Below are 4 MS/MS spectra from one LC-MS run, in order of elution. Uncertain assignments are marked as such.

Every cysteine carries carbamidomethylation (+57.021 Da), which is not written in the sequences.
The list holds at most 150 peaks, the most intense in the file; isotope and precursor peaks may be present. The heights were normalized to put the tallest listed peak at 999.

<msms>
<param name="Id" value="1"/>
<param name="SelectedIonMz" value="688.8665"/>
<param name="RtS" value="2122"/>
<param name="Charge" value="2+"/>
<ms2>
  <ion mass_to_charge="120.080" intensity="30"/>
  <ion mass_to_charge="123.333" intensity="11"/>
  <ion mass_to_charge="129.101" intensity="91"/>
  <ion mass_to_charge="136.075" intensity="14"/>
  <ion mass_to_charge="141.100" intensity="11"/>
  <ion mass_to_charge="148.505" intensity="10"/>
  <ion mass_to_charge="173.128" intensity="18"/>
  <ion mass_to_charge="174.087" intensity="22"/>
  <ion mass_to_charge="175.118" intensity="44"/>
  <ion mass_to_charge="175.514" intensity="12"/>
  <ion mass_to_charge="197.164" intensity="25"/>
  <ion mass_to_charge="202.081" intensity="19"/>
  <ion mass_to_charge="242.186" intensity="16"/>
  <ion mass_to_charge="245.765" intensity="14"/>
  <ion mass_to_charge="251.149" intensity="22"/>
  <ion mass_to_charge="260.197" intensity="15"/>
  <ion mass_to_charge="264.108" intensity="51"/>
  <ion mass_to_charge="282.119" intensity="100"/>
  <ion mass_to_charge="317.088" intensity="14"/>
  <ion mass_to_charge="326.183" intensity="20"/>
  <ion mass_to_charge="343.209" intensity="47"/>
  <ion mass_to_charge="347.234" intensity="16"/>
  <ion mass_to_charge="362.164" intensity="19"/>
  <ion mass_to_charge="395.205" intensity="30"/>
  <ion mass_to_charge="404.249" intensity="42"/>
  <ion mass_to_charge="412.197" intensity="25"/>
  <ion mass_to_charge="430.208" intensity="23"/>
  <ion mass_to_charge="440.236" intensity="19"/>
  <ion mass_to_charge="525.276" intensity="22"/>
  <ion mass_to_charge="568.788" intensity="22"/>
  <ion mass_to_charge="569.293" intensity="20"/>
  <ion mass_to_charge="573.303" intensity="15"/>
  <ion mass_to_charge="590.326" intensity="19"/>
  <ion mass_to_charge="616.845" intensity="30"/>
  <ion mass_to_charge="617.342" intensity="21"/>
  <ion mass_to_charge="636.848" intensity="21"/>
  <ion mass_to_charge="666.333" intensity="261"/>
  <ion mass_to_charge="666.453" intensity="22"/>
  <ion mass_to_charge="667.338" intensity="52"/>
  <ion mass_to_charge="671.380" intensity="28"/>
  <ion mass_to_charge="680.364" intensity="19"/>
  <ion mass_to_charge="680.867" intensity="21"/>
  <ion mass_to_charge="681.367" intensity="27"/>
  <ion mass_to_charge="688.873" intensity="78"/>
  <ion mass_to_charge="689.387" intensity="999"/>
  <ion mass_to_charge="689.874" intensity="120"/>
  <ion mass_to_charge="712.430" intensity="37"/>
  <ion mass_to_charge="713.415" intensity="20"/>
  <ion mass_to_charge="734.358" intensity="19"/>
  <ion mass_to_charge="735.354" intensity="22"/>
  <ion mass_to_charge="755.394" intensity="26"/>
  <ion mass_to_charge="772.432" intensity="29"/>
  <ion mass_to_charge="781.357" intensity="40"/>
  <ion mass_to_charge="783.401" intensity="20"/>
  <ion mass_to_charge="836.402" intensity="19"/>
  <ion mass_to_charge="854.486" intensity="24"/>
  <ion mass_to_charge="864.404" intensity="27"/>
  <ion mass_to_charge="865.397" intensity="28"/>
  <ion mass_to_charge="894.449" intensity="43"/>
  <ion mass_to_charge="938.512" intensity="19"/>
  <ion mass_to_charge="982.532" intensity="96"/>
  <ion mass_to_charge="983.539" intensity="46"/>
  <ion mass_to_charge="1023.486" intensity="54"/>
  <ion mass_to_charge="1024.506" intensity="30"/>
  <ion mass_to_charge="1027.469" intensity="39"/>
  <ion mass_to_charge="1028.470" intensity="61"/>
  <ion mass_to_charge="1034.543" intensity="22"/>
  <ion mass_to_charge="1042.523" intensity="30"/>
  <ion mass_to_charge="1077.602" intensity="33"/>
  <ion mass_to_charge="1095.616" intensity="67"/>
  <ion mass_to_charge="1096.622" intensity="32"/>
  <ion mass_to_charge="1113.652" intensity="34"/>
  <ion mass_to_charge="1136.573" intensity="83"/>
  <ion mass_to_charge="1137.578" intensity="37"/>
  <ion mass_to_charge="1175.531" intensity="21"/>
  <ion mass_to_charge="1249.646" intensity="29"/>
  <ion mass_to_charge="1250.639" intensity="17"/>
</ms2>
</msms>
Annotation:
- 175.118: y1
- 264.108: b3-H2O
- 282.119: b3
- 326.183: y3-NH3
- 343.209: y3
- 395.205: b4
- 616.845: y11 2+
- 617.342: y11 2+ M+1
- 688.873: p 2+
- 772.432: y7
- 982.532: y9
- 983.539: y9 M+1
- 1077.602: y10-H2O
- 1095.616: y10
- 1096.622: y10 M+1
Suggested sequence: SGHLQ(-17.03)VNTTLPAR (very weak, 35%); or SGHLQVN(-17.03)TTLPAR (very weak, 30%); or something else (very weak, 35%)
These differ only in where the modification sits.

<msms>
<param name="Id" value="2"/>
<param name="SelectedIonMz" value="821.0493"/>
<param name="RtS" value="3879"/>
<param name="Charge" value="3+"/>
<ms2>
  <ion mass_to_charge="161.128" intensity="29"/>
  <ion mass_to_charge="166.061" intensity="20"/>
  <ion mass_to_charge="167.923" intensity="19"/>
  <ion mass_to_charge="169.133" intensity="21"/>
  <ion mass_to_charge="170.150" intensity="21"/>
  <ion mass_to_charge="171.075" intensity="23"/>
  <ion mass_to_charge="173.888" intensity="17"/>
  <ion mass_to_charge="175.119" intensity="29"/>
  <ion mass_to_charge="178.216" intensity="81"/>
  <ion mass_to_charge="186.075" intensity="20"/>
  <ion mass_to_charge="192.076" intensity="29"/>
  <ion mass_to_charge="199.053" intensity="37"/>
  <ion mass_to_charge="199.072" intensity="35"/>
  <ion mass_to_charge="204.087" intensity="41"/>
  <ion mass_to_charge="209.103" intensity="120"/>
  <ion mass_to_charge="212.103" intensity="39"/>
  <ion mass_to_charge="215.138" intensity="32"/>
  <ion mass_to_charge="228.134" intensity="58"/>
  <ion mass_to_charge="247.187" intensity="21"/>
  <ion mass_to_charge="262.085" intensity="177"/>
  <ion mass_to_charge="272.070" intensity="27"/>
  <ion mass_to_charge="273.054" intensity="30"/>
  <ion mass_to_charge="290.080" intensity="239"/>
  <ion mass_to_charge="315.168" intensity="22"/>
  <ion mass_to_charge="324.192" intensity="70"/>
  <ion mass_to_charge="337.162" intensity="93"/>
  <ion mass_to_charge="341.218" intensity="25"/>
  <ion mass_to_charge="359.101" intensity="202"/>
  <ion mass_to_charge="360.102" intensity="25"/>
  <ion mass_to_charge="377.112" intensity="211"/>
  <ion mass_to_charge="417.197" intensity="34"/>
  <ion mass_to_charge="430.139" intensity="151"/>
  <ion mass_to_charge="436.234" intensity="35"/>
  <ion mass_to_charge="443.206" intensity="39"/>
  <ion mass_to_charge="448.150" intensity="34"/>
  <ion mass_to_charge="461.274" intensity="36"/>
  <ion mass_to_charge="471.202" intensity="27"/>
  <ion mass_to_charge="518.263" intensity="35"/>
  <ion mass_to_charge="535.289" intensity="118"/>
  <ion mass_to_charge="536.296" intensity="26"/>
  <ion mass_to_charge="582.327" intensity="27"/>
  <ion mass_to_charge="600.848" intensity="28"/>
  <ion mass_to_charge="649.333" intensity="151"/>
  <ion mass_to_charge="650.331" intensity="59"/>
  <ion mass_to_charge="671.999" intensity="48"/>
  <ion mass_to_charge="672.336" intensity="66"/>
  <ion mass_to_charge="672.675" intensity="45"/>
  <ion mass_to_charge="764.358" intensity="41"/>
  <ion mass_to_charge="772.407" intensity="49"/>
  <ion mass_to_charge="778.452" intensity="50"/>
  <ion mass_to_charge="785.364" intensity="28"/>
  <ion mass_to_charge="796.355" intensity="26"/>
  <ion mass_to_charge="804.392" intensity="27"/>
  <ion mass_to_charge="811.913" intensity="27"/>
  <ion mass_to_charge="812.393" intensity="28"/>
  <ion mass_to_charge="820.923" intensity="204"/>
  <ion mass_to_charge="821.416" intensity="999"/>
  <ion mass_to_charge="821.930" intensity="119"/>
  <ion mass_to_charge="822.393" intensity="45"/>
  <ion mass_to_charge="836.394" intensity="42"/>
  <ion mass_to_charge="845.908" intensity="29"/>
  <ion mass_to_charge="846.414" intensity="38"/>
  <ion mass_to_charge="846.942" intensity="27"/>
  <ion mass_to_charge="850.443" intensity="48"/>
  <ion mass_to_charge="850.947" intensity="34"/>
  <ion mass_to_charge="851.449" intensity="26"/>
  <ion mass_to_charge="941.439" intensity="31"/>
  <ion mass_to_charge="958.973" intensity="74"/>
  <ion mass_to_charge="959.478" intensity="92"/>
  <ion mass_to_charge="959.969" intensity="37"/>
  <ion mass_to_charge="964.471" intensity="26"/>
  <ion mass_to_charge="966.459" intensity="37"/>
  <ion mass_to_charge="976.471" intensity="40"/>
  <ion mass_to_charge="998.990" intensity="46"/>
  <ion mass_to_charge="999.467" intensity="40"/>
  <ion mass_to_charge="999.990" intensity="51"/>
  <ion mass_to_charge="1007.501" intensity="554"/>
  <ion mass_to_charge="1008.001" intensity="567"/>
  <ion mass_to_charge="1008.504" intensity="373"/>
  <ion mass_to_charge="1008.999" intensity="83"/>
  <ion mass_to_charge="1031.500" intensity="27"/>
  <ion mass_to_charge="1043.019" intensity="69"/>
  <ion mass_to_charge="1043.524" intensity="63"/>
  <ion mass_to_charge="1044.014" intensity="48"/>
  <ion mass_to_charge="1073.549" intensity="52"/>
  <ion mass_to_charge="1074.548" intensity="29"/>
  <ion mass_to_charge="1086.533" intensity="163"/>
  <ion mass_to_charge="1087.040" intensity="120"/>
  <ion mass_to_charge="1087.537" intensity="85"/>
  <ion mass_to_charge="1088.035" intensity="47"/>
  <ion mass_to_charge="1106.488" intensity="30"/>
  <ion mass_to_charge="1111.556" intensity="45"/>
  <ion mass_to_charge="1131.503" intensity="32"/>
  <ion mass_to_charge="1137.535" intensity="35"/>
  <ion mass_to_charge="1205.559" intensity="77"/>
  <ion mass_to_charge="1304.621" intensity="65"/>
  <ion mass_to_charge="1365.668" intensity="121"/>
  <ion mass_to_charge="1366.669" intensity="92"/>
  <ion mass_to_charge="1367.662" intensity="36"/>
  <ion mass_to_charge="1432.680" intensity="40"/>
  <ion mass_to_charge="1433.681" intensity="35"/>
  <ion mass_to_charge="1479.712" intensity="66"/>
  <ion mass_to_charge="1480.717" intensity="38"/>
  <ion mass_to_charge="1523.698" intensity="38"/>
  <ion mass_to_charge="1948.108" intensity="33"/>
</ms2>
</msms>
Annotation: none
Suggested sequence: unassigned

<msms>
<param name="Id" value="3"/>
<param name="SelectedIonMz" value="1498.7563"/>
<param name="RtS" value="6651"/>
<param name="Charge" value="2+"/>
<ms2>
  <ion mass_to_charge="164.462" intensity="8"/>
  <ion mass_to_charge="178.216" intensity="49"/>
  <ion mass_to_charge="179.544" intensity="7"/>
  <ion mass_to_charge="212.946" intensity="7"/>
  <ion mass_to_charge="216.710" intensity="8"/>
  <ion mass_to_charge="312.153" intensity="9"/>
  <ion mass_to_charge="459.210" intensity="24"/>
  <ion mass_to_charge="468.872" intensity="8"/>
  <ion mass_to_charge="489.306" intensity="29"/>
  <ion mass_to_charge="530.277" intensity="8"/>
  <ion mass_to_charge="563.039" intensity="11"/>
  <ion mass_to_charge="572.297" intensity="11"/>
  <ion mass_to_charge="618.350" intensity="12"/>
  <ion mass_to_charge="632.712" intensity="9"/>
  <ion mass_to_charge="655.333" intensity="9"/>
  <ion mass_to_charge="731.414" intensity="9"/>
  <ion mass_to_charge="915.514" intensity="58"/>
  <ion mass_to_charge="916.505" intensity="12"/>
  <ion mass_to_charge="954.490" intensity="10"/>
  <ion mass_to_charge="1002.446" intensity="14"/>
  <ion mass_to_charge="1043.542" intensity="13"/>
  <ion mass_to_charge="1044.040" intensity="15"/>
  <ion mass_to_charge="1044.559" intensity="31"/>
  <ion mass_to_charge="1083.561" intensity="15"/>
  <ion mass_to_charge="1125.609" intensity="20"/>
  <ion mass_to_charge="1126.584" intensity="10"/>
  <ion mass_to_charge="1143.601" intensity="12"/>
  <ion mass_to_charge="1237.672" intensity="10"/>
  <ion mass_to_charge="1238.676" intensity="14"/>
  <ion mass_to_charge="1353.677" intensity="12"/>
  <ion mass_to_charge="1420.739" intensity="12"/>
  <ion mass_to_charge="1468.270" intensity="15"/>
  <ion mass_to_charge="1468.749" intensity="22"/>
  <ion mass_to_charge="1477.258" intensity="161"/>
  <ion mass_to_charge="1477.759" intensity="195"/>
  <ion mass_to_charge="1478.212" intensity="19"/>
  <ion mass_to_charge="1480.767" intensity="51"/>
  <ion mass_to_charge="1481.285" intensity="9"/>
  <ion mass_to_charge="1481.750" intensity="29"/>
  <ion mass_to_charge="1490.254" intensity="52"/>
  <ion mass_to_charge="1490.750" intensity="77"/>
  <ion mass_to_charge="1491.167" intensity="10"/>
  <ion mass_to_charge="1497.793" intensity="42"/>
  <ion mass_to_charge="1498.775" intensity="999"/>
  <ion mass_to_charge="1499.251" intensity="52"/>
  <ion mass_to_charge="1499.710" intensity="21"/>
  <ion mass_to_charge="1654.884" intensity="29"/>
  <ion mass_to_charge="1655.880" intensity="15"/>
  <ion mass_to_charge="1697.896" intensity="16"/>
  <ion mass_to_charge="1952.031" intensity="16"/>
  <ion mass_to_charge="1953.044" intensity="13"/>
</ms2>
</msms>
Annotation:
- 312.153: b3-H2O
- 459.210: b4
- 489.306: y5
- 572.297: b5
- 618.350: y6
- 655.333: b6-H2O
- 915.514: y9
- 1044.559: y10
- 1125.609: y11-H2O
- 1126.584: y11-NH3
Suggested sequence: ISEELTDVDSPLPHYRVEPSLEGALTK picked at isotope +1 (strong, 90%)

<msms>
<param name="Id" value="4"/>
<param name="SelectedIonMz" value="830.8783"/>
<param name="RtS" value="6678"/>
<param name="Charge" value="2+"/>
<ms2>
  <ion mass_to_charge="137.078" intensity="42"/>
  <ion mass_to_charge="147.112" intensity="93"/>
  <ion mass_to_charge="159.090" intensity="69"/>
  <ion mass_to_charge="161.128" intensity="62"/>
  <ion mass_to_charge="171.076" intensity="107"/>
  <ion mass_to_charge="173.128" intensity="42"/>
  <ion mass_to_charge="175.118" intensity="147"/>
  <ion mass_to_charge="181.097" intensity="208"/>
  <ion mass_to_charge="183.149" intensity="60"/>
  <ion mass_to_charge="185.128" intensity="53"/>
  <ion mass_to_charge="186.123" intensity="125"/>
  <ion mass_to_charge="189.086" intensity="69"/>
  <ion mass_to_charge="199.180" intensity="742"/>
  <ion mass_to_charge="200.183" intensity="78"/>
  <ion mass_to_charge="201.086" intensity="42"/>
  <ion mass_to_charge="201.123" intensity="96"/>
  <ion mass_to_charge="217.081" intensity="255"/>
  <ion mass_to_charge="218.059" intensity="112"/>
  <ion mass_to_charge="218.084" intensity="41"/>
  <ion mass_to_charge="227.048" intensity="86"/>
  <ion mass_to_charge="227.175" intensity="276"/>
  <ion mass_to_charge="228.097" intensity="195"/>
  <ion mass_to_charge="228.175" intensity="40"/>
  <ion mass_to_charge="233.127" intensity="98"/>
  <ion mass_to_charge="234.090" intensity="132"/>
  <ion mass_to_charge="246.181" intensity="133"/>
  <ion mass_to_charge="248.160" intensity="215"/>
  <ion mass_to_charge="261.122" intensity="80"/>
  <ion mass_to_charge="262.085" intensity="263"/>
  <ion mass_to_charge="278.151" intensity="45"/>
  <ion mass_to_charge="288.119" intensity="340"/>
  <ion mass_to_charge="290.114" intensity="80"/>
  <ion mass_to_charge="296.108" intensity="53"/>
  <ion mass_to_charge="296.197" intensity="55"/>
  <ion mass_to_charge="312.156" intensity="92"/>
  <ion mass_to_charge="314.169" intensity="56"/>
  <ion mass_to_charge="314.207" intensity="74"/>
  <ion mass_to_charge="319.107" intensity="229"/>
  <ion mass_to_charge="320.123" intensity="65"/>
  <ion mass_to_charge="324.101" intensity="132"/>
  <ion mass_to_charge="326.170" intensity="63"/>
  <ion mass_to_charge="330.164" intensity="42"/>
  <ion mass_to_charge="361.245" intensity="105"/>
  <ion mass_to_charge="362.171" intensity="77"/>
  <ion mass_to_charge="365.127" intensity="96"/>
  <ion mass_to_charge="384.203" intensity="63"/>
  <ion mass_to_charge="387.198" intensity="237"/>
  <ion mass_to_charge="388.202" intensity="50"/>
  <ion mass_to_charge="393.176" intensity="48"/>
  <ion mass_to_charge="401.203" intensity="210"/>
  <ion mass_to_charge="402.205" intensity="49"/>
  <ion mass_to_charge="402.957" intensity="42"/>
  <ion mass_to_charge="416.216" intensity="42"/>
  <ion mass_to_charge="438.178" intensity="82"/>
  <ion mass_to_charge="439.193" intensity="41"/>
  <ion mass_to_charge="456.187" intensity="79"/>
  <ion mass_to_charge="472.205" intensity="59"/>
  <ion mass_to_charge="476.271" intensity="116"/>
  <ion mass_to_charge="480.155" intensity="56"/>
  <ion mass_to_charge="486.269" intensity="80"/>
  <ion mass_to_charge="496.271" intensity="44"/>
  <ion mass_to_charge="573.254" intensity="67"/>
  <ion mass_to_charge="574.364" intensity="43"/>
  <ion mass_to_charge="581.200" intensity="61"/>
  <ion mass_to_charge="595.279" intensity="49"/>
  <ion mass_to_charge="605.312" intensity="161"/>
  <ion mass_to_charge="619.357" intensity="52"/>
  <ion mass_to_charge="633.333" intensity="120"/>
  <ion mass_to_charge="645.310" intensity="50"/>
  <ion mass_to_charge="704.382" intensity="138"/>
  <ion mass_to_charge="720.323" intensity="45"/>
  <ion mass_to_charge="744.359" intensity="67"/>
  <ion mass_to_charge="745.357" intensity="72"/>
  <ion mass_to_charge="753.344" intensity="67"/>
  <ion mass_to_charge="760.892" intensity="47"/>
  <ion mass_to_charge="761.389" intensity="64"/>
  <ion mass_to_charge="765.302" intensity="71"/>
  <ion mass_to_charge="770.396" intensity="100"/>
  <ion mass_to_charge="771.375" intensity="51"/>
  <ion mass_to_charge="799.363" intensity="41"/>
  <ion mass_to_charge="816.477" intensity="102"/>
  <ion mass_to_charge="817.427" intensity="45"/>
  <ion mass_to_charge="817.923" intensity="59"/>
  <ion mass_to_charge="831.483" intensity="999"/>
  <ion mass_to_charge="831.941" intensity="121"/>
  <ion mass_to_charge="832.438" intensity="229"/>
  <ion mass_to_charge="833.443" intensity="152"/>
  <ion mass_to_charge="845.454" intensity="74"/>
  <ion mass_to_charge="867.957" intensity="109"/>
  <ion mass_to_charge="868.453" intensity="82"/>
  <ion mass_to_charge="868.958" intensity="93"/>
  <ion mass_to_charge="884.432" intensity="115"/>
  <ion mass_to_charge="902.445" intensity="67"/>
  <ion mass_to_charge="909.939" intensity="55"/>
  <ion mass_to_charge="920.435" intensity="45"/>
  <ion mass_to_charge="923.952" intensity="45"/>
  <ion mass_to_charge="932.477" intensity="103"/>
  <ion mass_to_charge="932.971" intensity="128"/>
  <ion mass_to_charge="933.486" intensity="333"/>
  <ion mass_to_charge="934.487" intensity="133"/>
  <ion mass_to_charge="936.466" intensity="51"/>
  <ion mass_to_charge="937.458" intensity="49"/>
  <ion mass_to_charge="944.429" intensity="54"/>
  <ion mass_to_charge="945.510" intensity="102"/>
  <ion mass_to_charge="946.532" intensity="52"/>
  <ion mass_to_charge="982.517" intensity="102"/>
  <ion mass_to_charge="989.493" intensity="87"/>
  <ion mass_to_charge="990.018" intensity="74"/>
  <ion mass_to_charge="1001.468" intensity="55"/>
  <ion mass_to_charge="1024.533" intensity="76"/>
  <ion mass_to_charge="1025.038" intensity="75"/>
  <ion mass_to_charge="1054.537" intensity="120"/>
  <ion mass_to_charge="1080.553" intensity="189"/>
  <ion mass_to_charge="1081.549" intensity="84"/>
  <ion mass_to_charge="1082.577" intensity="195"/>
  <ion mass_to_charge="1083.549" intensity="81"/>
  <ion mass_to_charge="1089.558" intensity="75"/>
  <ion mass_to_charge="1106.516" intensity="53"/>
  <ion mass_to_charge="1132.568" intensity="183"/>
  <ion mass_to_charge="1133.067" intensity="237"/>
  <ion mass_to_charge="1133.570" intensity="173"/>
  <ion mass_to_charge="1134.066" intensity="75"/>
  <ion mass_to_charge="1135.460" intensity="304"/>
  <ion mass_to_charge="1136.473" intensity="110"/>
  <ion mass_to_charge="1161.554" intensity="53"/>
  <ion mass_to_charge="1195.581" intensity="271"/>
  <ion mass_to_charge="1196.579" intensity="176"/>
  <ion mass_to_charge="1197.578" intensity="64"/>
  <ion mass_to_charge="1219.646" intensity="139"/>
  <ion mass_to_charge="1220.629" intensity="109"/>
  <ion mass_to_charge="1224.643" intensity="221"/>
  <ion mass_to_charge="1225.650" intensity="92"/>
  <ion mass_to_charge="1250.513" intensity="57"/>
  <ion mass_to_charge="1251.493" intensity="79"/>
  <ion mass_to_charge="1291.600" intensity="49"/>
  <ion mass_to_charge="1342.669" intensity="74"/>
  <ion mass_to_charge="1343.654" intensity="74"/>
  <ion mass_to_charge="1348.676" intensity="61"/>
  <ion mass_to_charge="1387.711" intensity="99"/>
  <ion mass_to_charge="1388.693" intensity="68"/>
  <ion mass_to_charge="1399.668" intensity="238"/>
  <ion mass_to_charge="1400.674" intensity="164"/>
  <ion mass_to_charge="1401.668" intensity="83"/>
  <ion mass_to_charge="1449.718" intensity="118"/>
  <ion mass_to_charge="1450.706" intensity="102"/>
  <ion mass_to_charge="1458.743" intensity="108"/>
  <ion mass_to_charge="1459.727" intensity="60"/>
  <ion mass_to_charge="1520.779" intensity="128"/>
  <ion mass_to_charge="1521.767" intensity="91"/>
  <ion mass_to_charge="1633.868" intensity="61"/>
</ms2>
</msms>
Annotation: none
Suggested sequence: unknown

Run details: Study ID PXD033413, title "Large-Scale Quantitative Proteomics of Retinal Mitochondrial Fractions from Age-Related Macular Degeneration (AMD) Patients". Taxon: Homo sapiens. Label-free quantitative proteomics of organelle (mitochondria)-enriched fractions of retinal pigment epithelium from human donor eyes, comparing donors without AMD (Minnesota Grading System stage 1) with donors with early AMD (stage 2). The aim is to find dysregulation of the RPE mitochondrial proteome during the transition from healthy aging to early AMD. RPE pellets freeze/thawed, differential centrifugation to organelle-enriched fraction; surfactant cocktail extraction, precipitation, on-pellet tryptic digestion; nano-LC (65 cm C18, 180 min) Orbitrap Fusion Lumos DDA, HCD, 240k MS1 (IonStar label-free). Proteolytic enzyme: trypsin. Acquisition instrument: Orbitrap Fusion Lumos.